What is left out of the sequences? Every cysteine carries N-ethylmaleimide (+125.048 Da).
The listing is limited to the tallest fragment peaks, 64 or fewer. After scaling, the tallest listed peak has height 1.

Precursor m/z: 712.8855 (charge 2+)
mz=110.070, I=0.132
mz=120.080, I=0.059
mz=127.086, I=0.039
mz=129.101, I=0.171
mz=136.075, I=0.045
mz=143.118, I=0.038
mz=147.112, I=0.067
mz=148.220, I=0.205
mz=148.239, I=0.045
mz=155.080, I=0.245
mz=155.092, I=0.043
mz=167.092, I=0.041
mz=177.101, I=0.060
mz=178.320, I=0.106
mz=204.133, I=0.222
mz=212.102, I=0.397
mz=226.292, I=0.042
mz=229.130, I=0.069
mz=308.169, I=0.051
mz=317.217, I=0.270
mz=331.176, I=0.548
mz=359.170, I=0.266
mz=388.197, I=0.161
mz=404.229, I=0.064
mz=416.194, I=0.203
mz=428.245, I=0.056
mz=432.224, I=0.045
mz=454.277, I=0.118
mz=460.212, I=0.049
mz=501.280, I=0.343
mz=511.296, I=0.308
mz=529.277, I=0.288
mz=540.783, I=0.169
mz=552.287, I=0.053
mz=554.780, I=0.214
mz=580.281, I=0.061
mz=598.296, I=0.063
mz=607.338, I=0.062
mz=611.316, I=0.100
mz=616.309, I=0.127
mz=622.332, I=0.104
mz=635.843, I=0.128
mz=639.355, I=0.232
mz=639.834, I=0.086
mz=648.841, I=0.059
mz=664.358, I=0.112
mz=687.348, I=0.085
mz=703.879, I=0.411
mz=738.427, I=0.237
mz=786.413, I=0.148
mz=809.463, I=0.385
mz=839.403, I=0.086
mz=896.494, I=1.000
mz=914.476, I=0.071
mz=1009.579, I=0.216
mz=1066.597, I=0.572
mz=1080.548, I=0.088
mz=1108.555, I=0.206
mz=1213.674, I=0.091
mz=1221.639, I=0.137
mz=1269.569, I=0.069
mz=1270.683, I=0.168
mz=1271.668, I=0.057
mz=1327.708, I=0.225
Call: PGGFGLSAVQGHLGK - 0.99
PTMs: none | Calculated mass: 1423.7572 Da | Precursor mass error: -0.5 ppm | Observed mass: 1423.756 Da | Cleavage: one end was not made by the enzyme
Marked peaks: 147.112 y1 +K, 204.133 y2 +G, 317.217 y3 +L, 454.277 y4 +H, 511.296 y5 +G, 639.355 y6 +Q, 738.427 y7 +V, 809.463 y8 +A, 896.494 y9 +S, 1009.579 y10 +L, 1066.597 y11 +G, 1213.674 y12 +F, 607.338 y12^2, 1270.683 y13 +G, 635.843 y13^2, 1327.708 y14 +G, 664.358 y14^2, 155.080 b2 +PG, 212.102 b3 +G, 359.170 b4 +F, 416.194 b5 +G, 529.277 b6 +L, 616.309 b7 +S, 687.348 b8 +A, 786.413 b9 +V, 914.476 b10 +Q, 1108.555 b12 +GH, 554.780 b12^2, 1221.639 b13 +L, 611.316 b13^2, 639.834 b14^2 +G, 129.101 y1-H2O, 622.332 y6-NH3, 598.296 b7-H2O, 127.086 a2, 331.176 a4, 388.197 a5, 501.280 a6, 703.879 prec-H2O^2, 308.169 internal-GHL, 110.070 imm H, 120.080 imm F

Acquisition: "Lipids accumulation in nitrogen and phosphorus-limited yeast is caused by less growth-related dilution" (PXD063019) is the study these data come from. The study covers Yarrowia lipolytica and Rhodotorula toruloides. Sample details: strain: IFO0880; material: cells; method: label-free data-dependent acquisition, Orbitrap Fusion Lumos. Proteins were proteolysed with trypsin. Spectra were acquired by HCD fragmentation.